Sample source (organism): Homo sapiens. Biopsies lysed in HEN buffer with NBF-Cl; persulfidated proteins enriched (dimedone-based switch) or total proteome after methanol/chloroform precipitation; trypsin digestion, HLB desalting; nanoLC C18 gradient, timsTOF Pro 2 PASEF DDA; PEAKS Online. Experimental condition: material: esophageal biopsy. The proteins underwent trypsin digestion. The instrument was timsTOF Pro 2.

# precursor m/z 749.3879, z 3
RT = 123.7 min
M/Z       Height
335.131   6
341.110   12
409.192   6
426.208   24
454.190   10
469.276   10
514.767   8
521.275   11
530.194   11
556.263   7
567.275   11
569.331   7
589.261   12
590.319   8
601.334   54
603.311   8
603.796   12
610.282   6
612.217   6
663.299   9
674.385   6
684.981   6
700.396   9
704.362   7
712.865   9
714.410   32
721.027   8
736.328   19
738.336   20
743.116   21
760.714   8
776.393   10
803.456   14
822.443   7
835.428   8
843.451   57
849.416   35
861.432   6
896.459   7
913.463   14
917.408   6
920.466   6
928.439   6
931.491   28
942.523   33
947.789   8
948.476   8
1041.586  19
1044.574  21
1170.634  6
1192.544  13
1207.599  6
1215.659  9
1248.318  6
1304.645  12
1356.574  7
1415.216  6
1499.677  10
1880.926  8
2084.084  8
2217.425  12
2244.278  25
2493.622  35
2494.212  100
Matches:
1. IM(ox)QEAFLVQEVVELPVTER: 99%
Modified residues: oxidation on M2
Chemical formula: C100H164N24O32S
Monoisotopic mass: 2245.1664 Da
Mass error: -10.9 ppm
Bonds covered: 9 of 18
Taxon: Homo sapiens
Residues whose order the peaks leave open: I1-A5, L14-R19
Labelled peaks: 589.26 b5, 714.41 y6, 736.33 b6, 843.45 y7, 849.42 b7, 942.52 y8, 948.48 b8, 1041.59 y9, 1170.63 y10, 1304.65 b11